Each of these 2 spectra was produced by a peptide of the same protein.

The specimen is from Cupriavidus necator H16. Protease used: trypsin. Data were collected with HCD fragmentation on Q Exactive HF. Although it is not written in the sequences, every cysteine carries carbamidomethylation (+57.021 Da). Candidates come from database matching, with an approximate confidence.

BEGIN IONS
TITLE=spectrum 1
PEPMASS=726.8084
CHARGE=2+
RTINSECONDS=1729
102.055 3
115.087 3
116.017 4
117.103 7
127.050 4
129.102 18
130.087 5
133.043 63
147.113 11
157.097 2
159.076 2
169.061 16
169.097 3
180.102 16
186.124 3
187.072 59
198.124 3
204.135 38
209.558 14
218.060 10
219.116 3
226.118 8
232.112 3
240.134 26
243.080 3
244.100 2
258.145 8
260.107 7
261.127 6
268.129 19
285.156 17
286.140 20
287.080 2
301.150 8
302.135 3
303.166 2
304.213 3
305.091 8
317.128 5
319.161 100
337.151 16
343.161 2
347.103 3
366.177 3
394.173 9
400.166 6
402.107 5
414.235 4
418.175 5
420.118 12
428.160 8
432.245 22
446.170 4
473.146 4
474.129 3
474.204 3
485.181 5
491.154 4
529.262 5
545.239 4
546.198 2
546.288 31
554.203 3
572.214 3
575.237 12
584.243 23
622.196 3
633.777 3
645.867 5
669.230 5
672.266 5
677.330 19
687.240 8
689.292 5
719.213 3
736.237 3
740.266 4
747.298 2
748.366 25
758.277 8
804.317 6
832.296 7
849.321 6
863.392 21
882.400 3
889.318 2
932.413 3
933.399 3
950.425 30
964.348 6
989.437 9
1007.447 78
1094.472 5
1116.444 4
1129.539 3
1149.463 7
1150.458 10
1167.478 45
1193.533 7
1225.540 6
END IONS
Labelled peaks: a1 (102.06), y1-18 (129.10), y1-17 (130.09), immonium C(cam) (133.04), y1 (147.11), int(GV) (157.10), a2 (159.08), b2-18 (169.06), y2-18 (186.12), b2 (187.07), y2 (204.14), int(CG) (218.06), int(VC-28) (232.11), a3 (258.15), int(VC) (260.11), b3-18 (268.13), b3 (286.14), int(CGS-18) (287.08), y3-18 (301.15), y3-17 (302.14), int(CGS) (305.09), int(GVC) (317.13), y3 (319.16), int(NIN[Deamidated]) (343.16), y7-17^2 (366.18), y4-18 (414.24), a4 (418.18), int(CGSD) (420.12), b4-18 (428.16), y4 (432.25), b4 (446.17), int(MNIN[Deamidated]) (474.20), b5-18 (485.18), y5-17 (529.26), y5 (546.29), b6-18 (572.21), y11-18^2 (575.24), y11^2 (584.24), y12^2 (633.78), y6 (677.33), b7-18 (687.24), y7 (748.37), b8-18 (758.28), y8 (863.39), b9-18 (889.32), y9-18 (932.41), y9-17 (933.40), y9 (950.43), y10-18 (989.44), y10 (1007.45), b11-18 (1116.44), y11-18 (1149.46), y11-17 (1150.46), y11 (1167.48)
Possible peptides:
* EGVCGSDAMNIN[Deamidated]GK (99%)

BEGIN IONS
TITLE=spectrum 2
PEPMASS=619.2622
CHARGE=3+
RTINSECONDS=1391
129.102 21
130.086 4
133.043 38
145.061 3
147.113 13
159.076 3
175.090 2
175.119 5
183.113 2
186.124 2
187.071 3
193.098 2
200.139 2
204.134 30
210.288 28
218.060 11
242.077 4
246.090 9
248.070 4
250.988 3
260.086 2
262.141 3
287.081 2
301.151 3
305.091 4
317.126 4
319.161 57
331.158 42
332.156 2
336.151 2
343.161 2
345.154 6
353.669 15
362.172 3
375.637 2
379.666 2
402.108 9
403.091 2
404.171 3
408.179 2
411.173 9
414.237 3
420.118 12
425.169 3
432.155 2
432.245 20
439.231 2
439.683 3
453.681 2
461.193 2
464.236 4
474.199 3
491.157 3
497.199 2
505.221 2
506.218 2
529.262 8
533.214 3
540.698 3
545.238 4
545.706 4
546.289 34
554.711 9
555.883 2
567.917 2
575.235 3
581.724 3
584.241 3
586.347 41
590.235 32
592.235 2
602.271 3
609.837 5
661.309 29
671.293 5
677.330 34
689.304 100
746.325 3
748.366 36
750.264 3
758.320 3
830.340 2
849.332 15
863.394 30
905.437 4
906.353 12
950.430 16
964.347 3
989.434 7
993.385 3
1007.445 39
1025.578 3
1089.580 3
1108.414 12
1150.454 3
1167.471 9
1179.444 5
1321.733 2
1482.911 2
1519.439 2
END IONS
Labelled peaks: y1-18 (129.10), y1-17 (130.09), immonium C(cam) (133.04), int(GS) (145.06), y1 (147.11), int(EG-28) (159.08), y2-18 (186.12), int(EG) (187.07), y2 (204.13), int(CG) (218.06), int(GSD-18) (242.08), int(MN) (246.09), b2 (248.07), int(GSD) (260.09), int(CGS-18) (287.08), y3-18 (301.15), int(CGS) (305.09), int(GVC) (317.13), y3 (319.16), b6-18^2 (336.15), int(NIN[Deamidated]) (343.16), b6^2 (345.15), b3 (404.17), y4-18 (414.24), int(CGSD) (420.12), b7^2 (425.17), int(DAMN) (432.16), y4 (432.25), b8^2 (453.68), int(MNIN[Deamidated]) (474.20), b9^2 (497.20), a4 (505.22), y5-17 (529.26), b4 (533.21), b10-18^2 (545.71), y5 (546.29), b10^2 (554.71), y11-18^2 (575.24), y11^2 (584.24), b5 (590.24), a6 (661.31), b6-18 (671.29), y6 (677.33), b6 (689.30), y7 (748.37), b7 (849.33), y8 (863.39), b8 (906.35), y9 (950.43), y10-18 (989.43), b9 (993.39), y10 (1007.45), b10 (1108.41), y11-17 (1150.45), y11 (1167.47), b11 (1179.44)
Possible peptides:
* SCREGVCGSDAMNIN[Deamidated]GK (99%)

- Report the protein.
  Succinate dehydrogenase iron-sulfur subunit (sdhB, Q0K8G0).

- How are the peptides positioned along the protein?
  SCREGVCGSDAMNINGK (53-69), EGVCGSDAMNINGK (56-69).

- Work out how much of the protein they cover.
  7% of the protein: 17 of 233 residues.